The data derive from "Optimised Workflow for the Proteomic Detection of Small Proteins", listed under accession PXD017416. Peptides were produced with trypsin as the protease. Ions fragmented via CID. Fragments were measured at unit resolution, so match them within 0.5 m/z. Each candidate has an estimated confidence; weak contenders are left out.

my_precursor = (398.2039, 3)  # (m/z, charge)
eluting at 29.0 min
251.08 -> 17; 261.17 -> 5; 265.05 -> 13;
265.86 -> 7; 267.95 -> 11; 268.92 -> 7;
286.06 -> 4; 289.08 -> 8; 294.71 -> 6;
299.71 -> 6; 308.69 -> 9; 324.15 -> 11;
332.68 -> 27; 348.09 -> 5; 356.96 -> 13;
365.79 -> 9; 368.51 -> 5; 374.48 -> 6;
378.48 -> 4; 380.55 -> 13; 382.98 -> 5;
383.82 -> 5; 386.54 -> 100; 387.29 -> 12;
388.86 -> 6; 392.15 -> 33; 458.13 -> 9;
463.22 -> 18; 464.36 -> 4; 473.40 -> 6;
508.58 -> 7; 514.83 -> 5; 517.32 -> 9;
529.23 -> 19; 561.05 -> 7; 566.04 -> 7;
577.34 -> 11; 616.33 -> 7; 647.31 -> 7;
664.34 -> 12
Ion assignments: 261.17 y2 +NK | 392.15 y3 +M | 463.22 y4 +A | 577.34 y5 +N | 289.08 y5++ | 664.34 y6 +S | 332.68 y6++ | 529.23 b5 | 265.05 b5++ | 616.33 b6 +S | 308.69 b6++ | 365.79 b7++ +N | 647.31 y6-NH3 | 464.36 y4 isotope
Match: TKDLASNAMNK
Certainty: almost certain
Modifications: none
Monoisotopic mass: 1191.5918 Da
Precursor error: -1.6 ppm
Intensity explained: 38%
Backbone bonds with an ion: 5 of 10
Precursor neutral mass: 1191.590 Da
Residues whose order the peaks leave open: T1-A5, N10-K11